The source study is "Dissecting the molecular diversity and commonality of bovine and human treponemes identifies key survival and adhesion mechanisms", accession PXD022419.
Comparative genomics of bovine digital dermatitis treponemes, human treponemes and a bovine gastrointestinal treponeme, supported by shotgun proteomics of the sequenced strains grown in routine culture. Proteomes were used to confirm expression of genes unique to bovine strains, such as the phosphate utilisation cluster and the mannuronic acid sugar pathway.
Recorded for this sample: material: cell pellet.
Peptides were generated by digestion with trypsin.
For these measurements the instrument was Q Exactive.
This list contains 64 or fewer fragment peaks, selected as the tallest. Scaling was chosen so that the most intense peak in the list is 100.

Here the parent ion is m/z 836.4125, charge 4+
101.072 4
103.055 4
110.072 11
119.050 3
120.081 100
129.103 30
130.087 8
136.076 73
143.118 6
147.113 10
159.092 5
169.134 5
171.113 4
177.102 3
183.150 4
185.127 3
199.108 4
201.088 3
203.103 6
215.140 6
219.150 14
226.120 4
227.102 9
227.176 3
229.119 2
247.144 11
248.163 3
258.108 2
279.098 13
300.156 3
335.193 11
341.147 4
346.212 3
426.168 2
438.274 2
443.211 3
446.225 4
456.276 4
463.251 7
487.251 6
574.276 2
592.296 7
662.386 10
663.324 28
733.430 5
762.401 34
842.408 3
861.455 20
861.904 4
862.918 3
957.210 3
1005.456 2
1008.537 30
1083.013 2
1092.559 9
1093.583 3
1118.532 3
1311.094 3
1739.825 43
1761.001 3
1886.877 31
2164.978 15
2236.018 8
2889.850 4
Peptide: VDKLADLEAHPENYSGFYDAVFVVAEQSTK [99%]
Calculated mass: 3341.6092 Da
Mass error: +3.5 ppm
Share of listed intensity explained: 88%
Protein: Lipoprotein (FUT82_14450, A0AAE6M8L7)
Observed mass: 3341.621 Da
Order not shown by the fragments: V1-L4, A5-H10, P11-G16, Y18-D19
Annotation:
- imm. Q, 101.072
- imm. H, 110.072
- imm. F, 120.081
- y1-H2O, 129.103
- y1-NH3, 130.087
- imm. Y, 136.076
- internal AV-CO, 143.118
- y1, 147.113
- y3-H2O++, 159.092
- internal AV, 171.113
- internal LA, 185.127
- internal PE-CO, 199.108
- internal EA, 201.088
- internal VF-CO, 219.150
- internal PE, 227.102
- internal DL, 229.119
- internal VF, 247.144
- y2, 248.163
- internal EQ, 258.108
- internal YD, 279.098
- internal LAD, 300.156
- y3, 335.193
- internal PEN, 341.147
- internal VFV, 346.212
- internal FYD, 426.168
- b4-H2O, 438.274
- y4-NH3, 446.225
- b4, 456.276
- y4, 463.251
- y5-H2O, 574.276
- y5, 592.296
- y6, 663.324
- y7, 762.401
- y8, 861.455
- b16-NH3++, 861.904
- y9, 1008.537
- b19++, 1083.013
- b10, 1092.559
- b20++, 1118.532
- b16, 1739.825
- b17, 1886.877
- b19, 2164.978
- b20, 2236.018